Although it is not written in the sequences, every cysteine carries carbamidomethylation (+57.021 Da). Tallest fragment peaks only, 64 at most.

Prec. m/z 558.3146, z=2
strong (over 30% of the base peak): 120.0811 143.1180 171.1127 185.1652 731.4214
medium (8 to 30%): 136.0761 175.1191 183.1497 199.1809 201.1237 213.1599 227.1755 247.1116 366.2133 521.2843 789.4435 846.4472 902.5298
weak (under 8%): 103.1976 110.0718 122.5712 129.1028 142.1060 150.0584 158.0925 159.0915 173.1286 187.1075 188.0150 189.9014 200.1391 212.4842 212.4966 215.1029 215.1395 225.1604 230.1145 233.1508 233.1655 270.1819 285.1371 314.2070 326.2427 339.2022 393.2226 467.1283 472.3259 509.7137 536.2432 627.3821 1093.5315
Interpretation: GLVDPIQFAR 99%
Modifications: none
Monoisotopic mass: 1114.6135 Da
Error: +1.0 ppm
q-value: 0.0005
Precursor neutral mass: 1114.615 Da
Order taken from the database: G1-L2, P5-I6, F8-A9
Peaks accounted for: 175.1191 [y1+ +R] | 393.2226 [y3+ +FA] | 521.2843 [y4+ +Q] | 731.4214 [y6+ +PI] | 366.2133 [y6++] | 846.4472 [y7+ +D] | 171.1127 [b2+ +GL] | 270.1819 [b3+ +V] | 158.0925 [y1-NH3+] | 143.1180 [a2+] | 185.1652 [int LV-CO] | 187.1075 [int VD-CO] | 213.1599 [int LV] | 215.1029 [int VD] | 339.2022 [int PIQ] | 120.0811 [Imm-F]

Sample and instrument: The analysed material came from Homo sapiens. Sample details: material: brain microvessels; extract: tryptic peptides (FASP). Cleaved with trypsin. Instrument used: Q Exactive HF. Fragmentation used: HCD.